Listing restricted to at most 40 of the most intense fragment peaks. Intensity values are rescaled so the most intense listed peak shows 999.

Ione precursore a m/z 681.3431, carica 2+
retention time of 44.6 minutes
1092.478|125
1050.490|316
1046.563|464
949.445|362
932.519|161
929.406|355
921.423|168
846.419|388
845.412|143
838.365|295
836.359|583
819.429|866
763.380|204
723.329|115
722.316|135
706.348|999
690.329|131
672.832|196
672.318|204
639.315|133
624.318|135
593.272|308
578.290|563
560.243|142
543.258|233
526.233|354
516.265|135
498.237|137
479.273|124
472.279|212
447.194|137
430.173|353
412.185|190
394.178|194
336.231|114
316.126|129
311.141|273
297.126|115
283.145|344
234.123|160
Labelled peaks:
* 578.290 = y5+
* 706.348 = y6+ +Q
* 819.429 = y7+ +L
* 932.519 = y8+ +L
* 1046.563 = y9+ +N
* 316.126 = b2+ +WE
* 430.173 = b3+ +N
* 543.258 = b4+ +L
* 526.233 = b4-NH3+
* 639.315 = b5-NH3+
* 672.832 = precursor-NH3++
Interpretation: WENLLQSTSQR
Match confidence: 0.99
Not ruled out: none
PTMs: none
Theoretical neutral mass: 1360.6735 Da
Error: -1.4 ppm
Cleavages seen: 5 of 10
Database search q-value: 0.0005
Neutral mass: 1360.672 Da
Order taken from the database: W1-E2, S7-R11

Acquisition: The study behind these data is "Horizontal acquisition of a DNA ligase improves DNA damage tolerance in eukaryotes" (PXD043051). Taxonomy: Adineta vaga. The sample: material: whole animal soluble protein extract. The digesting enzyme was trypsin. The measurements were made on timsTOF Pro.